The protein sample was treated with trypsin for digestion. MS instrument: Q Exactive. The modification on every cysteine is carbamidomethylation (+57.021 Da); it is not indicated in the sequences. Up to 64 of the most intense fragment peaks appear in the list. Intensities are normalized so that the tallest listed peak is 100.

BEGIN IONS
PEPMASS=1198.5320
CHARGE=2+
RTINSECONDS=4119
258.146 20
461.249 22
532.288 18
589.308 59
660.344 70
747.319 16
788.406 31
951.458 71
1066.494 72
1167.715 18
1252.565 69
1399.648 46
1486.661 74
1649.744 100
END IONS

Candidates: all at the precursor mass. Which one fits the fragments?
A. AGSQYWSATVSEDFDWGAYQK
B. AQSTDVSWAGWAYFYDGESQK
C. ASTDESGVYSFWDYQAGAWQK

C - ASTDESGVYSFWDYQAGAWQK. Looking at matched b and y ions, we get 0 for A, 0 for B and 12 for C.

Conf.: 99%
Matched peaks: 258.15 -> y(2)-NH3, 461.25 -> y(3), 532.29 -> y(4), 589.31 -> y(5), 660.34 -> y(6), 747.32 -> b(8), 788.41 -> y(7), 951.46 -> y(8), 1066.49 -> y(9), 1252.57 -> y(10), 1399.65 -> y(11), 1486.66 -> y(12), 1649.74 -> y(13)